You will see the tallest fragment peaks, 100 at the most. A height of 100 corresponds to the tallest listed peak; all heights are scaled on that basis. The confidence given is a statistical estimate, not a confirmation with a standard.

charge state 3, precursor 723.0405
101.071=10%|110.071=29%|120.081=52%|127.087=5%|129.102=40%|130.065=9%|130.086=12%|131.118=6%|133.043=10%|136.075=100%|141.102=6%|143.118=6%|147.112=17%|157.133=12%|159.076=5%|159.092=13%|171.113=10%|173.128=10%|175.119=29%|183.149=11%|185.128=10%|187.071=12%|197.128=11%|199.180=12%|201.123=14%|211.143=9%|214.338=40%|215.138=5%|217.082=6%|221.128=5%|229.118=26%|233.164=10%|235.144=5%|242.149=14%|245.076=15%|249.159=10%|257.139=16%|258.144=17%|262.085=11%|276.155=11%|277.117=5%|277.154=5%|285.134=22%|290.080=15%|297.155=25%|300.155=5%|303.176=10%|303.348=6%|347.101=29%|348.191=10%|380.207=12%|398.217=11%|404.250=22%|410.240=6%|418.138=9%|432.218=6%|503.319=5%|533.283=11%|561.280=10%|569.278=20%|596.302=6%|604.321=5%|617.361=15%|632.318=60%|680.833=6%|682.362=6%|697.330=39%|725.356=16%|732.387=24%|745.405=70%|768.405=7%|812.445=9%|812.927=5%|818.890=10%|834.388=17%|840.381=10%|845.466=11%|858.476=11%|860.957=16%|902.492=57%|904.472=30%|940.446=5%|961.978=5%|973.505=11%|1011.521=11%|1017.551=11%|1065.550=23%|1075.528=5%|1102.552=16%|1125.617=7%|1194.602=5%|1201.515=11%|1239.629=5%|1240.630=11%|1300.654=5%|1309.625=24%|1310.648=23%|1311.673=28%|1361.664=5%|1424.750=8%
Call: HFLYAIIDEYGLDNVKEK, 99%
Mods: none
Formula: C101H151N23O30
Share of listed intensity explained: 54%
Bonds covered: 16 of 17
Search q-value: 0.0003
Measured neutral mass: 2166.100 Da
Order taken from the database: H1-F2
Peak annotations: 110.071 is imm(H) | 120.081 is imm(F) | 129.102 is y1-H2O | 130.086 is y1-NH3 | 136.075 is imm(Y) | 143.118 is internal-GL-CO | 147.112 is y1 | 157.133 is internal-AI-CO | 171.113 is internal-GL | 185.128 is internal-AI | 201.123 is internal-ID-CO | 217.082 is internal-DE-CO | 229.118 is internal-ID | 245.076 is internal-DE | 249.159 is internal-LY-CO | 257.139 is a2 | 258.144 is y2-H2O | 276.155 is y2 | 277.154 is internal-LY | 285.134 is b2 | 348.191 is internal-LYA | 380.207 is b3-H2O | 398.217 is b3 | 404.250 is y3 | 503.319 is y4 | 533.283 is y9²⁺ | 561.280 is b4 | 604.321 is a5 | 617.361 is y5 | 632.318 is b5 | 732.387 is y6 | 745.405 is b6 | 768.405 is y13²⁺ | 845.466 is y7 | 902.492 is y8 | 973.505 is b8 | 1065.550 is y9 | 1102.552 is b9 | 1194.602 is y10 | 1309.625 is y11

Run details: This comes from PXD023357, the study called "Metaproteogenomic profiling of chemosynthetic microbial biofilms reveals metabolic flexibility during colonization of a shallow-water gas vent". Sample conditions: organism: microbial mat metagenome (Epsilon- and Gammaproteobacteria); material: filamentous microbial biofilm; setting: shallow-water marine gas vent, about 3 m depth; extract: total protein, Laemmli buffer and urea, in-gel trypsin digest; method: label-free nanoLC-MS/MS, C18, Q Exactive HF, data-dependent acquisition. The sample was digested using trypsin.